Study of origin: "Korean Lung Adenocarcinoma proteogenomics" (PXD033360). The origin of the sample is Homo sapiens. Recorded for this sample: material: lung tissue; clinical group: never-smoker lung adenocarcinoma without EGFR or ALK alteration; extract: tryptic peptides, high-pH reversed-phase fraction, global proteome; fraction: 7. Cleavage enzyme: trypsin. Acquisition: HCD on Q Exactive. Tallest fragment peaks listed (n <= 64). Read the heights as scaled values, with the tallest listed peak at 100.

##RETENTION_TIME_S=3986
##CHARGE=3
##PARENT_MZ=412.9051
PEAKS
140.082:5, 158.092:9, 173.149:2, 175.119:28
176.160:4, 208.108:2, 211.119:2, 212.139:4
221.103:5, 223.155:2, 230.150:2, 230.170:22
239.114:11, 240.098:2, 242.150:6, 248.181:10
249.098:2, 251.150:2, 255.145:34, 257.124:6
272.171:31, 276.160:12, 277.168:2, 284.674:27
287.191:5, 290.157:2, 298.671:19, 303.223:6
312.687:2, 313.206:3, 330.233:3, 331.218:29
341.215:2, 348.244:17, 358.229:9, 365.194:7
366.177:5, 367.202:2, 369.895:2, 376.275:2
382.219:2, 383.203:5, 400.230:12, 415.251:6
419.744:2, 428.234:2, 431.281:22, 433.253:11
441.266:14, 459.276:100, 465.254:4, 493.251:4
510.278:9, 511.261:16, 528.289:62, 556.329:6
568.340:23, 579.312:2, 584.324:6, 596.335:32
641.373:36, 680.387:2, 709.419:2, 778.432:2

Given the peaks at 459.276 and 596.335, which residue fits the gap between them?
Delta = 137.059; match: histidine (H) (residue mass 137.059).

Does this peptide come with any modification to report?
Yes, it carries a TMT 6/10/11-plex tag on the N-terminus.

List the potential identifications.
[TMT6plex]-TQHIQQPR - 0.99

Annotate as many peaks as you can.
175.119 = y1, 272.171 = y2, 400.230 = y3, 528.289 = y4, 641.373 = y5, 778.432 = y6, 331.218 = b1, 459.276 = b2, 596.335 = b3, 298.671 = b3 2+, 709.419 = b4, 158.092 = y1-NH3, 255.145 = y2-NH3, 382.219 = y3-H2O, 383.203 = y3-NH3, 510.278 = y4-H2O, 511.261 = y4-NH3, 441.266 = b2-H2O, 579.312 = b3-NH3, 290.157 = b3-NH3 2+, 303.223 = a1, 431.281 = a2, 568.340 = a3, 223.155 = internal HI-CO, 242.150 = internal IQ, 251.150 = internal HI, 257.124 = internal QQ, 230.170 = intact tag

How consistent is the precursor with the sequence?
Calculation gives m/z 412.9052, hence an error of -0.2 ppm.